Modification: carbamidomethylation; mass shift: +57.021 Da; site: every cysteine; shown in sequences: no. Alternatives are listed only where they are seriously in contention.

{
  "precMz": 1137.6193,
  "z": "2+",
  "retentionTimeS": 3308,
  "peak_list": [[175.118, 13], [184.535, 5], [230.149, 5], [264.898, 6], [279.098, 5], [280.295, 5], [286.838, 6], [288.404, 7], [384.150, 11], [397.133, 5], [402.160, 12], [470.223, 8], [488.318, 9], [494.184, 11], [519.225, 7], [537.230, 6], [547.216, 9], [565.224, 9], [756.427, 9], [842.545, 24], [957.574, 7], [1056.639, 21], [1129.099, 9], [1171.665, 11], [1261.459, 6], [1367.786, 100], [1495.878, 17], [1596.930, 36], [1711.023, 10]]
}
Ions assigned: 175.12 is y1; 488.32 is y4; 842.55 is y7; 957.57 is y8; 1056.64 is y9; 1171.67 is y10; 1367.79 is y12; 1495.88 is y13; 1596.93 is y14; 402.16 is b5; 565.22 is b6; 384.15 is b5-H2O; 547.22 is b6-H2O; 537.23 is a6; 1129.10 is p-NH3^2; 230.15 is internal-TK; 279.10 is internal-DY
Sequences that fit:
1) AGASDYITKPVDVDQLLSLLR: 99%
Modified residues: none
Elemental formula: C101H168N26O33
Matched intensity: 78%
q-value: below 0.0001
Protein match: histidine kinase (Fjoh_3354, A5FEK4)
Protein's organism: Flavobacterium johnsoniae
Measured neutral mass: 2273.224 Da
Order not shown by the fragments: A1-D5, P10-V11, Q15-L17, S18-L20

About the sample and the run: The material is from Flavobacterium johnsoniae UW101. Sample details: strain: UW101; extract: SDS-PAGE gel bands, trypsin digest. The sample was digested using trypsin. MS used: Orbitrap Fusion Lumos.